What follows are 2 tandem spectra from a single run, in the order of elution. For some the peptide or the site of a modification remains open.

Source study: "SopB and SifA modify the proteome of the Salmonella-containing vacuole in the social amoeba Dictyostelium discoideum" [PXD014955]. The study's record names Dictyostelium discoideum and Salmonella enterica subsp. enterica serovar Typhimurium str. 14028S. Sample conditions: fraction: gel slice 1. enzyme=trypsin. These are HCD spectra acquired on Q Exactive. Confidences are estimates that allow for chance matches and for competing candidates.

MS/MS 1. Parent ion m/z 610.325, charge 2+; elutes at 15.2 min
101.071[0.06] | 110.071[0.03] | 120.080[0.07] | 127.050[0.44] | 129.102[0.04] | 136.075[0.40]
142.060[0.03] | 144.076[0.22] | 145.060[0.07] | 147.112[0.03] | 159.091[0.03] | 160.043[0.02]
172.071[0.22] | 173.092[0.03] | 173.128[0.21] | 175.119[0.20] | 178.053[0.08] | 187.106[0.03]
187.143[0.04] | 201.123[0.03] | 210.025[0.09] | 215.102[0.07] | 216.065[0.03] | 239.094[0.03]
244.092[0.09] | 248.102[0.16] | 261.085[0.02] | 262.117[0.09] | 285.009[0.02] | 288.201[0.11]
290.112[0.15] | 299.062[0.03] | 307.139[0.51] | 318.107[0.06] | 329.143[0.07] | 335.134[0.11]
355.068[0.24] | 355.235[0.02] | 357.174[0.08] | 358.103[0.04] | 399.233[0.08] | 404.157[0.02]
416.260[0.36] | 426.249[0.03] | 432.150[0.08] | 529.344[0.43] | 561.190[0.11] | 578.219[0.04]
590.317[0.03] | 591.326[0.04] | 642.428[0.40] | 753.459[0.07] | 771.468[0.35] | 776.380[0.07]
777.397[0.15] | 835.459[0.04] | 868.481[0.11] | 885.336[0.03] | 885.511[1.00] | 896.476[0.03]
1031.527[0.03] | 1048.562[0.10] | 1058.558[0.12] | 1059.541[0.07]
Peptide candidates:
  [Carbamidomethyl]-NYNELIQLR (0.75)
Observed mass: 1218.635 Da
Identified fragments:
| m/z | ion |
|---|---|
| 175.119 | y_1 |
| 288.201 | y_2 |
| 416.260 | y_3 |
| 529.344 | y_4 |
| 642.428 | y_5 |
| 771.468 | y_6 |
| 885.511 | y_7 |
| 172.071 | b_1 |
| 335.134 | b_2 |
| 578.219 | b_4 |
| 399.233 | y_3-NH3 |
| 753.459 | y_6-H2O |
| 868.481 | y_7-NH3 |
| 318.107 | b_2-NH3 |
| 432.150 | b_3-NH3 |
| 561.190 | b_4-NH3 |
| 144.076 | a_1 |
| 307.139 | a_2 |
| 244.092 | internal-NE |
| 355.235 | internal-LIQ |
| 357.174 | internal-NEL |
| 101.071 | imm(Q) |
| 136.075 | imm(Y) |

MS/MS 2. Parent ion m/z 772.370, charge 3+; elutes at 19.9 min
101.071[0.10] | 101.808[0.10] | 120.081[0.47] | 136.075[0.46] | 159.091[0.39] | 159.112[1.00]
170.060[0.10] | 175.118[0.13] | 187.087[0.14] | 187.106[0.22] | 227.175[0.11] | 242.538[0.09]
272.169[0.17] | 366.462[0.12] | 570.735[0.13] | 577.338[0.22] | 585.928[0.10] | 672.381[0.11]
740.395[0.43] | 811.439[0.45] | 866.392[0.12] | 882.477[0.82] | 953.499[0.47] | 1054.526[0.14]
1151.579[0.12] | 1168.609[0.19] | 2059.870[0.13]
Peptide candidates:
  SVSTDDEGNLQNTAAAYFALAR with an M+1 precursor (0.90)
Calculated monoisotopic mass: 2313.0873 Da; Share of listed intensity explained: 72%; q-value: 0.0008; Observed mass: 2314.088 Da (M+1 peak)
Identified fragments:
| m/z | ion |
|---|---|
| 175.118 | y_1 |
| 577.338 | y_5 |
| 740.395 | y_6 |
| 811.439 | y_7 |
| 882.477 | y_8 |
| 953.499 | y_9 |
| 1168.609 | y_11 |
| 187.106 | b_2 |
| 1151.579 | y_11-NH3 |
| 159.112 | a_2 |
| 101.071 | imm(Q) |
| 120.081 | imm(F) |
| 136.075 | imm(Y) |